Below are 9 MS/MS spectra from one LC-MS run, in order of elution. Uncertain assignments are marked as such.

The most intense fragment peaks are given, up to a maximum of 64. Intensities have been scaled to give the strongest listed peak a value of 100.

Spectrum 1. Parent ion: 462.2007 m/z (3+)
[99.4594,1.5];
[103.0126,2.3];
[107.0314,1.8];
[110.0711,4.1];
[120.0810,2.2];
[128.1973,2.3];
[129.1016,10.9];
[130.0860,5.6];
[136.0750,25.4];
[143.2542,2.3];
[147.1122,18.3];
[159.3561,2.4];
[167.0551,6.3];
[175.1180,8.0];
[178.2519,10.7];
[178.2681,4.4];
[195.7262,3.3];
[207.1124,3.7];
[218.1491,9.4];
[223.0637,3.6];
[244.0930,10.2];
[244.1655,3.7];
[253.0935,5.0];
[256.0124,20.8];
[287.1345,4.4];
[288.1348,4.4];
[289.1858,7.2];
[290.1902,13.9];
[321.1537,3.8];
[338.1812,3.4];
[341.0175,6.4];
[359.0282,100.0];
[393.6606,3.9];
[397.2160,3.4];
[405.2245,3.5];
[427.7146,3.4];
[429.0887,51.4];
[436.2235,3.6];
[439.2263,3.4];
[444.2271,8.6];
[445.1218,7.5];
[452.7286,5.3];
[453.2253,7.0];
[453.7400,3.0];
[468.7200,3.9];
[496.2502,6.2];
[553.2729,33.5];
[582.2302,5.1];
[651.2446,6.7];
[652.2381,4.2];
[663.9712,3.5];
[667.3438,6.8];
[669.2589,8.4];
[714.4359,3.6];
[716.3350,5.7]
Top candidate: HDNTGGSYGGTYR
Est. probability: 0.99
Monoisotopic mass: 1383.5804 Da; Intensity explained: 24%; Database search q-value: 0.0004
What each peak is:
ion	m/z
y1+	175.1180
y2+	338.1812
y3+	439.2263
y4+	496.2502
y5+	553.2729
y6+	716.3350
b2+	253.0935
b6+	582.2302
b7+	669.2589
y2-NH3+	321.1537
b7-H2O+	651.2446
b7-NH3+	652.2381
imm H	110.0711
imm Y	136.0750

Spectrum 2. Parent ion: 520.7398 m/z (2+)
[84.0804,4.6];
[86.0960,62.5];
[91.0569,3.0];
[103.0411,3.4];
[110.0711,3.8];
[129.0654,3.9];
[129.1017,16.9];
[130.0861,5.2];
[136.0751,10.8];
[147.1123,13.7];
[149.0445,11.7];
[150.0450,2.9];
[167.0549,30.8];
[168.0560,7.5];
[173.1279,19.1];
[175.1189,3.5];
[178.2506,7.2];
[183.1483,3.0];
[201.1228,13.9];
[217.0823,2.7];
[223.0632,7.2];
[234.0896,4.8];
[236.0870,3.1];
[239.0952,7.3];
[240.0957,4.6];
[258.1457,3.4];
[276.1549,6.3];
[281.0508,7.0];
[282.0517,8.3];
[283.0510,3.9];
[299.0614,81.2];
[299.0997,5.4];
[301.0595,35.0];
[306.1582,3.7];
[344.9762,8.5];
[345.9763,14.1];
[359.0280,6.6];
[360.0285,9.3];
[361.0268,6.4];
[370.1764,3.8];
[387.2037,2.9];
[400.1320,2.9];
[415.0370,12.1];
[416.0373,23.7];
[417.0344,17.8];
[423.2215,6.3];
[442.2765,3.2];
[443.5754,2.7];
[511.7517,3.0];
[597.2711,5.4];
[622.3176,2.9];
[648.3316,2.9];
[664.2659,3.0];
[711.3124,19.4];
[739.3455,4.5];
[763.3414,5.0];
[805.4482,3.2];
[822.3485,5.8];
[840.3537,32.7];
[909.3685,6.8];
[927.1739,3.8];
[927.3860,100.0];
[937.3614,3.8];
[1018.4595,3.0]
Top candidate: ISENC[+71.0371]FEK
Est. probability: 0.90
What each peak is:
ion	m/z
y1+	147.1123
y2+	276.1549
y3+	423.2215
y4+	597.2711
y5+	711.3124
y6+	840.3537
y7+	927.3860
b2+	201.1228
y1-H2O+	129.1017
y1-NH3+	130.0861
y2-H2O+	258.1457
y6-H2O+	822.3485
y7-H2O+	909.3685
a2+	173.1279
internal SE	217.0823
imm K-NH3	84.0804
imm L/I	86.0960

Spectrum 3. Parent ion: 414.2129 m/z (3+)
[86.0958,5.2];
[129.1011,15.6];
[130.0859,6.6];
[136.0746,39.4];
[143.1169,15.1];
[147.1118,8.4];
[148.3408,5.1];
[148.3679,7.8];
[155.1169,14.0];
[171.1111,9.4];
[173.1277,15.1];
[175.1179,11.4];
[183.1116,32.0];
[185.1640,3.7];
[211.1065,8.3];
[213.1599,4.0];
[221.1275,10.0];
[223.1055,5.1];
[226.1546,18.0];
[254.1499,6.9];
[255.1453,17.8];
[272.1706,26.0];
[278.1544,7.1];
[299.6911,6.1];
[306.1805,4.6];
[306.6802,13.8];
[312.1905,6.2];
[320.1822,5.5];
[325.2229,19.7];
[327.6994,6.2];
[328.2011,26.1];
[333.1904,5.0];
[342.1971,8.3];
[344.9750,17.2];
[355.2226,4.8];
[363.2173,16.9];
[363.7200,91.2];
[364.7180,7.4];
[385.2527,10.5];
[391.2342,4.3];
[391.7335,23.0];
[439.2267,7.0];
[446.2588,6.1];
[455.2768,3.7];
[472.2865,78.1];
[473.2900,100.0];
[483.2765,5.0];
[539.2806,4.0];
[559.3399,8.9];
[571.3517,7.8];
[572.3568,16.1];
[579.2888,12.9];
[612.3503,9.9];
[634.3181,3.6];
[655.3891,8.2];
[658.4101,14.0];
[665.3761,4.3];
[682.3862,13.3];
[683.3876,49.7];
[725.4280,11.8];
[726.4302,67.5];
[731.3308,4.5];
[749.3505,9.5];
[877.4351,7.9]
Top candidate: YSLKDNEIMK
Est. probability: 0.90
Monoisotopic mass: 1239.6169 Da; Intensity explained: 13%; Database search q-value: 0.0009
What each peak is:
ion	m/z
y1+	147.1118
y2+	278.1544
y3+	391.2342
y5+	634.3181
y6+	749.3505
y7+	877.4351
y7++	439.2267
y9++	539.2806
y1-H2O+	129.1011
y1-NH3+	130.0859
y6-H2O+	731.3308
a2+	223.1055
imm L/I	86.0958
imm Y	136.0746

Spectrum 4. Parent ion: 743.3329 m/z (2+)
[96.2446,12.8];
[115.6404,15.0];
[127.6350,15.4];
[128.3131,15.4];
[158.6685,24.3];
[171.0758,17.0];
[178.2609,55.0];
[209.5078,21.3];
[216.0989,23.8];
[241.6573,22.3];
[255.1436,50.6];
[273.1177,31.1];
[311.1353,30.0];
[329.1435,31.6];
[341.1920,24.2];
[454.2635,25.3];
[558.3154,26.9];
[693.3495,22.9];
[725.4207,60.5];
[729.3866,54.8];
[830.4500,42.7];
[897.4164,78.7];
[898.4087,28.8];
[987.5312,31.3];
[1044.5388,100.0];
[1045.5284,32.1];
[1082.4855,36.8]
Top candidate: SANMNAGAMNSVYR
Est. probability: 0.60
What each peak is:
ion	m/z
y8+	897.4164
y10+	1082.4855
b3+	273.1177

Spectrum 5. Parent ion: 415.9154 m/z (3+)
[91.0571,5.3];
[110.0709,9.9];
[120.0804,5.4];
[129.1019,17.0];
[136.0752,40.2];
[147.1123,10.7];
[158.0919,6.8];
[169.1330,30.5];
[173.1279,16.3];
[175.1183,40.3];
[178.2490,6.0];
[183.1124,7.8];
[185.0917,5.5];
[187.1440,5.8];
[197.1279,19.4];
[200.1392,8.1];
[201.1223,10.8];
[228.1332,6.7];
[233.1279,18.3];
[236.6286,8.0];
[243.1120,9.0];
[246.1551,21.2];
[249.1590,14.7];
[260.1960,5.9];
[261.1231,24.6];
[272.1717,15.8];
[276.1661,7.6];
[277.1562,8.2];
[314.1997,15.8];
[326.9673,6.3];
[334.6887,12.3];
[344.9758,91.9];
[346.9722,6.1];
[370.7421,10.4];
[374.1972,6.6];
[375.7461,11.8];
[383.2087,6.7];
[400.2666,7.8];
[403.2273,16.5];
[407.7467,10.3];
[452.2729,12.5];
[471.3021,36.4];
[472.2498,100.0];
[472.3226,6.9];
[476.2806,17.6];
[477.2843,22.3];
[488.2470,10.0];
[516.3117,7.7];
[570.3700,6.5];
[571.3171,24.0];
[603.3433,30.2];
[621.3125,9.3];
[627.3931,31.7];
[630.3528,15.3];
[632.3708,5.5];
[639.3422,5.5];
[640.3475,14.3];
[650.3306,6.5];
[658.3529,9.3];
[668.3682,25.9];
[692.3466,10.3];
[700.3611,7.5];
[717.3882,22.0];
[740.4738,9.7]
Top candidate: QTIYLGVAKPR
Est. probability: 0.99
Monoisotopic mass: 1244.7241 Da; Intensity explained: 25%; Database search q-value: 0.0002
What each peak is:
ion	m/z
y1+	175.1183
y2+	272.1717
y3+	400.2666
y4+	471.3021
y5+	570.3700
y6+	627.3931
y6++	314.1997
y7+	740.4738
y7++	370.7421
y8++	452.2729
y1-NH3+	158.0919
b4-H2O+	488.2470
b6-H2O+	658.3529
internal GVA	228.1332
imm Y	136.0752

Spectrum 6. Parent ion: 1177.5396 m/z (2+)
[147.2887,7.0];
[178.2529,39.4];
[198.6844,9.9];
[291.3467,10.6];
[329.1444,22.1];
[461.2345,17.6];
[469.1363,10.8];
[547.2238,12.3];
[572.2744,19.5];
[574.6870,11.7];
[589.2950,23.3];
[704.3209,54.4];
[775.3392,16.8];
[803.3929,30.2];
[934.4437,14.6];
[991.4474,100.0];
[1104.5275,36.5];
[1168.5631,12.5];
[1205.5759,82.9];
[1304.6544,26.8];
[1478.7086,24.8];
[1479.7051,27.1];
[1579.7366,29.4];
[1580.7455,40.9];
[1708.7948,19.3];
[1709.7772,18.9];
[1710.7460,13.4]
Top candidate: VNDM[+15.9949]GLETC[+71.0371]VTLGMVDQDQAK
Est. probability: 0.90
What each peak is:
ion	m/z
y4+	461.2345
y5+	589.2950
y6+	704.3209
y7+	803.3929
y8+	934.4437
y9+	991.4474
y10+	1104.5275
y11+	1205.5759
y12+	1304.6544
y13+	1478.7086
y14+	1579.7366
y15+	1708.7948
b3+	329.1444
b7+	775.3392
y5-NH3+	572.2744
y13+ M+1	1479.7051
y14+ M+1	1580.7455

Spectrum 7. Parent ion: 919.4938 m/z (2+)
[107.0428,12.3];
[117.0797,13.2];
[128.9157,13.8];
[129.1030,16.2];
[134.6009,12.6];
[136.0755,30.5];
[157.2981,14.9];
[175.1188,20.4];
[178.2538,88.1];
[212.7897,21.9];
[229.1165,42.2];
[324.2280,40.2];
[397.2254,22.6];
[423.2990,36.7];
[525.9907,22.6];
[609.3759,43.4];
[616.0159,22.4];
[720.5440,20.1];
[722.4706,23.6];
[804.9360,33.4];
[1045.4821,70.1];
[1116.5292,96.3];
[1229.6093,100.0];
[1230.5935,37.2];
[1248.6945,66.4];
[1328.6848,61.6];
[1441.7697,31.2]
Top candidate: WPLLVIAGSSSQSDIHK
Est. probability: 0.90
Monoisotopic mass: 1836.9734 Da; Intensity explained: 58%; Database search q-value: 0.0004
What each peak is:
ion	m/z
y10+	1045.4821
y11+	1116.5292
y12+	1229.6093
y13+	1328.6848
y14+	1441.7697
b3+	397.2254
b5+	609.3759
b6+	722.4706
y1-H2O+	129.1030
internal DI	229.1165
internal PLL	324.2280
internal PLLV	423.2990

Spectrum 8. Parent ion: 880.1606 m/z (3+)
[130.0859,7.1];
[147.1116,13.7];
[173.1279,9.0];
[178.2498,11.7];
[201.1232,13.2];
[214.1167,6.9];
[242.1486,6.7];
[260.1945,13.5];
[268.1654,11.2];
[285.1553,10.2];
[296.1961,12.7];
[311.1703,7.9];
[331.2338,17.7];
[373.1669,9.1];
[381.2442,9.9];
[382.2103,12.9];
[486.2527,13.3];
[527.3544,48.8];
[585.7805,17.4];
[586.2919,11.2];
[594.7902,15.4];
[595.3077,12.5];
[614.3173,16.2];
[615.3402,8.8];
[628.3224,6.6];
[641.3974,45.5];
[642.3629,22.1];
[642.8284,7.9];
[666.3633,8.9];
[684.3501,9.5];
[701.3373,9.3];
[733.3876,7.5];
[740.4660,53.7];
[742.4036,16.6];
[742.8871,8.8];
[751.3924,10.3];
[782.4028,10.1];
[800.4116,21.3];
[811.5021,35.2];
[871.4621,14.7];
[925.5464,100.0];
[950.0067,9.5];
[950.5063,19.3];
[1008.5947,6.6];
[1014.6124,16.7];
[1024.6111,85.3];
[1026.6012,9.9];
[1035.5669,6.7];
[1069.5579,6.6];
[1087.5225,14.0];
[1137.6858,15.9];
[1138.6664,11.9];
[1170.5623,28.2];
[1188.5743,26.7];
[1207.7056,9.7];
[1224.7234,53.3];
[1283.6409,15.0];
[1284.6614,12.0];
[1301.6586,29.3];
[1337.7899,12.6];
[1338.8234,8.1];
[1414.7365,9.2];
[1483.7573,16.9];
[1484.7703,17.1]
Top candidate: DKEIQSVASETLISIVNAVNPVAIK
Est. probability: 0.99
Monoisotopic mass: 2637.4589 Da; Intensity explained: 80%; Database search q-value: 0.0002
What each peak is:
ion	m/z
y1+	147.1116
y2+	260.1945
y3+	331.2338
y5+	527.3544
y6+	641.3974
y7+	740.4660
y8+	811.5021
y9+	925.5464
y10+	1024.6111
y11+	1137.6858
y12+	1224.7234
b3+	373.1669
b4+	486.2527
b5+	614.3173
b6+	701.3373
b7+	800.4116
b8+	871.4621
b10+	1087.5225
b11+	1188.5743
b11++	594.7902
b12+	1301.6586
b13+	1414.7365
b14++	751.3924
b18++	950.0067
y1-NH3+	130.0859
y12-NH3+	1207.7056
b7-H2O+	782.4028
b11-H2O+	1170.5623
b11-H2O++	585.7805
b12-H2O+	1283.6409
b12-NH3++	642.8284
b14-H2O+	1483.7573
b14-NH3++	742.8871
internal IS-CO	173.1279
internal IS	201.1232
internal VN	214.1167
internal IQ	242.1486
internal PVA	268.1654
internal VNA	285.1553
internal VNP	311.1703
internal AVNP	382.2103
b18++ M+1	950.5063
b14-H2O+ M+1	1484.7703

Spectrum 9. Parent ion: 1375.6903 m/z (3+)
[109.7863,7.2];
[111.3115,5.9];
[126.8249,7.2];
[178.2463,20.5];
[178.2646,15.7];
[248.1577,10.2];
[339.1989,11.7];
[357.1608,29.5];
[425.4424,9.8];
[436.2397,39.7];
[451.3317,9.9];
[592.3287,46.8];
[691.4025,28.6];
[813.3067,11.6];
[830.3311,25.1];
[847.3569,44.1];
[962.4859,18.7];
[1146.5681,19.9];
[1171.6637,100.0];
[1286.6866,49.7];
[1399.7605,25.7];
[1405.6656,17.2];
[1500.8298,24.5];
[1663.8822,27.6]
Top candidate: DTLNAM[+15.9949]NAPLQGYPTELFPMQLYTLDPLGNVVGVTSTK
Est. probability: 0.90
Monoisotopic mass: 4124.0486 Da; Intensity explained: 76%; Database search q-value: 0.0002
What each peak is:
ion	m/z
y2+	248.1577
y4+	436.2397
y6+	592.3287
y7+	691.4025
y12+	1171.6637
y13+	1286.6866
y14+	1399.7605
y15+	1500.8298
y16+	1663.8822
b8+	847.3569
b8-NH3+	830.3311
internal PLQ	339.1989
internal PMQ	357.1608

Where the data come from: Yeast (Saccharomyces cerevisiae) strains expressing HA-tagged Tom40 or a Tom40-18 variant were compared with a pdr5-deletion strain carrying the empty p426-ADH vector, four replicates each. The design likely probes proteins associated with the mitochondrial outer membrane translocase Tom40. The protease here was trypsin. Ion dissociation was performed by HCD.